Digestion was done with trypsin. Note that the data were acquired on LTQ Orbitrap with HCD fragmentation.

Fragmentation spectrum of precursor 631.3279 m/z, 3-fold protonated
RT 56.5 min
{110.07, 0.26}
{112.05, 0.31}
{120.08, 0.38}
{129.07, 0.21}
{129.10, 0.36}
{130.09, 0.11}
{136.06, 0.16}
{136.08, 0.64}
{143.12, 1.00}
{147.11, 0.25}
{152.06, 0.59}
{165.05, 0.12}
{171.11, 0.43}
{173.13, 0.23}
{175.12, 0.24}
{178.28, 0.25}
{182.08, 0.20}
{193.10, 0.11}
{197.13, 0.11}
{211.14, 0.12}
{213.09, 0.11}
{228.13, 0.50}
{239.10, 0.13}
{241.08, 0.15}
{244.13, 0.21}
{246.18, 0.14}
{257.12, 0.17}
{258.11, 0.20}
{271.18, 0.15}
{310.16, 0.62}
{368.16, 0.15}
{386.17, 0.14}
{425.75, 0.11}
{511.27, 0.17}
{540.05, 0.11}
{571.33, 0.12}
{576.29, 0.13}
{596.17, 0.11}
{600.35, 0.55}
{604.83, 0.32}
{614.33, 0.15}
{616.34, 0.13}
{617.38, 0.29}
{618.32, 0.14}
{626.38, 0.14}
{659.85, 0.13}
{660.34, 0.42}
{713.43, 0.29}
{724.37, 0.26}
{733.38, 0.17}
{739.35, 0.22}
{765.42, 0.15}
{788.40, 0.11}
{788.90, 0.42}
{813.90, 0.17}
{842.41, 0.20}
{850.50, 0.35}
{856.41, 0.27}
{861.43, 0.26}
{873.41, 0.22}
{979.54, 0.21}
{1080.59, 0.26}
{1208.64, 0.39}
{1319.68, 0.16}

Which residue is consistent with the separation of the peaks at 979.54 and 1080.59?
Delta = 101.05; match: threonine (T) (residue mass 101.05).

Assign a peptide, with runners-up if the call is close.
1) GLGAQEQGATEHIK[+226.0776]VK 0.90

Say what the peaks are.
a2 = 143.12, y3 = 600.35, b3 = 228.13, b2 = 171.11, y12-NH3 2+ = 788.90, y10-NH3 2+ = 660.34, y9 = 1208.64, y1-H2O = 129.10, y5 = 850.50, y9 2+ = 604.83, y4 = 713.43, y11-H2O 2+ = 724.37, y14 2+ = 861.43, y7 = 1080.59, imm(H) = 110.07, y1 = 147.11, internal GA = 129.07, y6 = 979.54, internal QE = 258.11, internal GAQ = 257.12, y11 2+ = 733.38, y10-NH3 = 1319.68, internal TEH = 368.16, y2 = 246.18, internal QEQ = 386.17, y10-H2O 2+ = 659.85, y12-H2O 2+ = 788.40, y5 2+ = 425.75, y1-NH3 = 130.09